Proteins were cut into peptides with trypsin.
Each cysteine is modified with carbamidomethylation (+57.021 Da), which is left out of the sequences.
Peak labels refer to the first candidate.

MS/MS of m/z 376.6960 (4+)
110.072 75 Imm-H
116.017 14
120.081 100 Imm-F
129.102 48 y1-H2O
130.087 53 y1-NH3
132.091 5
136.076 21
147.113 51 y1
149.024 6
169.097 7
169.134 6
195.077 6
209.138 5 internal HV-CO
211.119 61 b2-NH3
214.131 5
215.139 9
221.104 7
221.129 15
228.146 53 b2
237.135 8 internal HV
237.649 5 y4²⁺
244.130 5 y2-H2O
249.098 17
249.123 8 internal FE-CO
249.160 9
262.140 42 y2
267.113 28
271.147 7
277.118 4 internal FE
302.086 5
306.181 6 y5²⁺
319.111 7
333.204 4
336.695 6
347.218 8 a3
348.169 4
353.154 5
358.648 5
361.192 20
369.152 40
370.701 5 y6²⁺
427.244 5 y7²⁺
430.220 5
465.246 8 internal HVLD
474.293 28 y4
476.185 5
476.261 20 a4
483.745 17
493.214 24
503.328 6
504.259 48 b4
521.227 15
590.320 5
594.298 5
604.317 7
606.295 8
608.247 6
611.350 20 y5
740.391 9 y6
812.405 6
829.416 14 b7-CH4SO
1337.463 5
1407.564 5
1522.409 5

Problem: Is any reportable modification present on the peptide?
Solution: Yes, it is modified: oxidation on M5.

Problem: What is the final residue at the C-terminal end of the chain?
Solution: The residue is lysine (K).

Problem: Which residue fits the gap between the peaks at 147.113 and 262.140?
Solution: The interval measures 115.027 and matches aspartate (D), residue mass 115.027.

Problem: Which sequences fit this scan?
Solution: ARFEM(ox)IEHVLDK
Estimated probability: 99%

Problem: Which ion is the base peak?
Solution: The annotation at m/z 120.081 is Imm-F, which stands for the immonium ion of phenylalanine.

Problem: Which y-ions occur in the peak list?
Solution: y1, y2, y4, y5, y6 and y7.